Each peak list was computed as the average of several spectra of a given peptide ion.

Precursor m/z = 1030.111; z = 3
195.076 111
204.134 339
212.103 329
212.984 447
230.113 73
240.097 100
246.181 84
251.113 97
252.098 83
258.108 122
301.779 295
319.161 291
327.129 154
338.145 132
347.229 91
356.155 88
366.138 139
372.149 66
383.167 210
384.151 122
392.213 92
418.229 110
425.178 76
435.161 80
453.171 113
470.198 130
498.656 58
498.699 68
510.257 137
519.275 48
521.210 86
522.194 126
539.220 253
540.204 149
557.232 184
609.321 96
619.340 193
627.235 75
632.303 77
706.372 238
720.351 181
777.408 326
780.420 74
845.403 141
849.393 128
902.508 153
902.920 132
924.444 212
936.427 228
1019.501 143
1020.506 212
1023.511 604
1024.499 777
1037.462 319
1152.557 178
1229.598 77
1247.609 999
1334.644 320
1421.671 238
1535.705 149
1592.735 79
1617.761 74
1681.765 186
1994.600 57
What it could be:
1) YYGEKIENKNPGNS[+79.9663]S[+79.9663]PITSESNTVDGK | 50%
2) Y[+79.9663]Y[+79.9663]GEKIENKNPGNSSPITSESNTVDGK | 30%
Ions assigned, taking the likeliest candidate:
204.134  y2
319.161  y3
327.129  b2
356.155  a3
383.167  int NPGN
384.151  b3
418.229  y4
519.275  y5
720.351  y7
849.393  y8
936.427  y9
1037.462  y10
1229.598  y12-H2O
1247.609  y12

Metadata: The sample was taken from Escherichia coli. Fragmentation mode: HCD.